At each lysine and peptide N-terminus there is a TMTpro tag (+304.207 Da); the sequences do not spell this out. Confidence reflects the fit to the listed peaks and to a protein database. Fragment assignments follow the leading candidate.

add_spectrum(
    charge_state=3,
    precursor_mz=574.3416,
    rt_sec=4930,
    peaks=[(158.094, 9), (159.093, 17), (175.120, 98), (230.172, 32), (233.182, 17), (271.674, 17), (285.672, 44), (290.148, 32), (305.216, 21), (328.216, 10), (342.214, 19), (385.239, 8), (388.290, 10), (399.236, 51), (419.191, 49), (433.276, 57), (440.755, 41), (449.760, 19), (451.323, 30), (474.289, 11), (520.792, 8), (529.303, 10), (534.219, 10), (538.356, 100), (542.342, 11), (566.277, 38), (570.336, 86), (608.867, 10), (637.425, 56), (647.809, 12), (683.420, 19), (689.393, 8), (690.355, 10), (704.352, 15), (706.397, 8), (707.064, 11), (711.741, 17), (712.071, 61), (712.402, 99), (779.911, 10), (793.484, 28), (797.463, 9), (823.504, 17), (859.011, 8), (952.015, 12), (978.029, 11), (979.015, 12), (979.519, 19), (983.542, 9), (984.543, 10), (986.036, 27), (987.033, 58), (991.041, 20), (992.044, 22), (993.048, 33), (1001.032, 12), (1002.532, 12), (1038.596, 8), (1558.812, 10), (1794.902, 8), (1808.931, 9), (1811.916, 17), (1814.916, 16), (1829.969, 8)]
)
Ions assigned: y1 451.323; y2 538.356; y3 637.425; y4 823.504; y6 1038.596; b1 433.276; b2 570.336; b2++ 285.672; b3 683.420; b3++ 342.214; b4 797.463; b4++ 399.236; b5++ 449.760; b5-H2O++ 440.755; a2 542.342; imm(W) 159.093; tag ion 305.216
Candidate peptides:
#1 QHINTWVSK: near certain, 99%
Modifications: only the fixed ones; Chemical formula: C66[13C]14H127N17[15N]4O20; Calculated mass: 1719.9917 Da; Mass error: +6.5 ppm; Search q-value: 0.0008; From protein: Leukocyte elastase inhibitor (Serpinb9, O08797); Residues: 130-138; Organism: Mus musculus; Observed mass: 1720.003 Da

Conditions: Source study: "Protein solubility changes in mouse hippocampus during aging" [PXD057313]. Sample: Mus musculus. Conditions of this sample: run type: fraction series; material: hippocampus; fraction: 11. Enzymatic digestion was performed using trypsin. Fragmentation by HCD; spectra measured on Orbitrap Exploris 480.